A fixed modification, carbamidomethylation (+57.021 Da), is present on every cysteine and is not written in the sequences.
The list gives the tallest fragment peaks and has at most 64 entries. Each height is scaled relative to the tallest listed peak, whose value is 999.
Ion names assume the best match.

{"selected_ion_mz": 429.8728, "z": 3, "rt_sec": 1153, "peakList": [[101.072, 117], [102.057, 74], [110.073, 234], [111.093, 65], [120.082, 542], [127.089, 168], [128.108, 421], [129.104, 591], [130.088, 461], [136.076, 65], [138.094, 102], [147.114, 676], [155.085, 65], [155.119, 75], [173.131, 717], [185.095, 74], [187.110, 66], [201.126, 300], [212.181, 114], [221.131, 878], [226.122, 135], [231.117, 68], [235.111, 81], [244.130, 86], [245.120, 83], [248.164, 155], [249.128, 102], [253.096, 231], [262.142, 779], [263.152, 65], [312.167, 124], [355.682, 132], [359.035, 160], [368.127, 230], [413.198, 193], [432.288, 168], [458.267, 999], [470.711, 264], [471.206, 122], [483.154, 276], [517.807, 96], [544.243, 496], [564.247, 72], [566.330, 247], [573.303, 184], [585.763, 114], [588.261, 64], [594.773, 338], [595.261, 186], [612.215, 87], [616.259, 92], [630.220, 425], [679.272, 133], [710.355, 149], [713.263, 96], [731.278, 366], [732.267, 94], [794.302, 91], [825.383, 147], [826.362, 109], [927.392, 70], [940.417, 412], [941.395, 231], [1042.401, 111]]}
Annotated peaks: 458.27 = y4 | 221.13 = int. TF-CO | 262.14 = y2 | 173.13 = a2 | 147.11 = y1 | 129.10 = y1-H2O | 120.08 = imm(F) | 544.24 = y9^2+ | 130.09 = y1-NH3 | 940.42 = y8 | 594.77 = y10^2+ | 201.13 = b2 | 483.15 = int. DDHD | 470.71 = y8^2+ | 110.07 = imm(H) | 253.10 = int. DH | 368.13 = int. DDH | 413.20 = y7^2+ | 573.30 = y5 | 710.36 = y6 | 825.38 = y7 | 355.68 = y6^2+ | 585.76 = y10-H2O^2+ | 249.13 = int. TF | 244.13 = y2-H2O | 245.12 = y2-NH3 | 927.39 = b8 | 231.12 = int. TF-H2O
Peptide call: VTFDDHDPVDK - high
Mods: none | Formula: C56H82N14O21 | Calculated monoisotopic mass: 1286.5779 Da | Mass error: +14.5 ppm | Intensity explained: 66% | Bond coverage: 10 of 10 | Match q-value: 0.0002 | Protein: Heterogeneous nuclear ribonucleoproteins A2/B1 (HNRNPA2B1, P22626) | Position in protein: 158-168 | Organism: Homo sapiens | Neutral mass: 1286.597 Da | Peptide ends: one end was not made by the enzyme

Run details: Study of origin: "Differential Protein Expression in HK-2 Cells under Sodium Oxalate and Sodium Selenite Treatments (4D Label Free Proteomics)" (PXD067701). The sample originates from Homo sapiens. The sample: strain: HK-2; material: cells; treatment: sodium oxalate. Peptides were generated by digestion with trypsin. Instrument = Q Exactive; fragmentation = HCD.